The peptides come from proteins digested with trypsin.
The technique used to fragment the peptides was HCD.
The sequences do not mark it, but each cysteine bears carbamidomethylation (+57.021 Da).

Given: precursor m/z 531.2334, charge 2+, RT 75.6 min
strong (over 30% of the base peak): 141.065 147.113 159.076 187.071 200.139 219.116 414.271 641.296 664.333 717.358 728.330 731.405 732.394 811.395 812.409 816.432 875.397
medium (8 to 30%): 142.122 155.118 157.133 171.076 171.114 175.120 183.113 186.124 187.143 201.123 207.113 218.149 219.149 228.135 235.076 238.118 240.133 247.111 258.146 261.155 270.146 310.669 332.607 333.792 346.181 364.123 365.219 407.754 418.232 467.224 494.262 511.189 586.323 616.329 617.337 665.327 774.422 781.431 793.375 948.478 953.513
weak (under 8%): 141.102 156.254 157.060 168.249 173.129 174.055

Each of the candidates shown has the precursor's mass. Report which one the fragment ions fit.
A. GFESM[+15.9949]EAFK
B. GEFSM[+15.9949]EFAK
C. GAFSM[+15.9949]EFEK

B, which is GEFSM[+15.9949]EFAK.

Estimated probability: 99%
Interpreted peaks:
* 159.08 = a2
* 728.33 = y6
* 147.11 = y1
* 811.40 = y7-64
* 187.07 = b2
* 200.14 = y2-18
* 875.40 = y7
* 664.33 = y6-64
* 641.30 = y5
* 218.15 = y2
* 365.22 = y3
* 511.19 = internal EFSM[+15.9949]
* 494.26 = y4
* 201.12 = y2-17